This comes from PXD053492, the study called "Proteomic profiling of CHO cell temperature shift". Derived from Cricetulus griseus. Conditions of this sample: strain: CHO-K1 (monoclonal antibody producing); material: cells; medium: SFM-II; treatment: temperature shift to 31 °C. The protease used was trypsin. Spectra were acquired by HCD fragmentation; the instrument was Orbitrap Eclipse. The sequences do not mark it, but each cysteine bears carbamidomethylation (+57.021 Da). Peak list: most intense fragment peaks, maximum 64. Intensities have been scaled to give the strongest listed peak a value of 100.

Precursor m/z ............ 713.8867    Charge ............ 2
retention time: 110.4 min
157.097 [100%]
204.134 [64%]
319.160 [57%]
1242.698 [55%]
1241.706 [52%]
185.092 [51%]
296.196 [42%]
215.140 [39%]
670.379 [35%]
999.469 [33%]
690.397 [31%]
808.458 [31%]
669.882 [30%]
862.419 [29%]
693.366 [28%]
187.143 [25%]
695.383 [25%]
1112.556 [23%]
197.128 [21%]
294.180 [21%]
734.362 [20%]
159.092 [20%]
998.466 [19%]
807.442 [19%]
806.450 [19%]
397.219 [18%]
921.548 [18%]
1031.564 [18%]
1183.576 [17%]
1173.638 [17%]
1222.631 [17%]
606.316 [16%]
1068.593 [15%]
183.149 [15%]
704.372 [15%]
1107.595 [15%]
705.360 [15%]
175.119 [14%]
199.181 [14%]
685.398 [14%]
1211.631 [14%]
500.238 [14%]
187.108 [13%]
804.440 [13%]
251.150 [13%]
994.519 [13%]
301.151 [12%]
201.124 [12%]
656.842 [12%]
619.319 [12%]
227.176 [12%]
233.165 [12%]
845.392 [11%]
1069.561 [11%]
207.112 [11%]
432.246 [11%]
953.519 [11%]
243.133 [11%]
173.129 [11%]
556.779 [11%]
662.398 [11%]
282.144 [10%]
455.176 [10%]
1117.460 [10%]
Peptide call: SPSSFLLANLHLQ
Confidence: secure, 99%
Calculated mass: 1425.7616 Da
Mass error: -1.9 ppm
Bond coverage: 6 of 12
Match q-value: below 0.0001
From protein: Protein FAM91A1 isoform X7 (LOC103158860, A0A9J7GJ86)
Protein positions: 826-838
Measured neutral mass: 1425.759 Da
Marked peaks:
mz,ion
157.097,a2
185.092,b2
243.133,y2-NH3
397.219,y3
619.319,b6
670.379,y12 2+
695.383,y6
808.458,y7
921.548,y8
1242.698,y11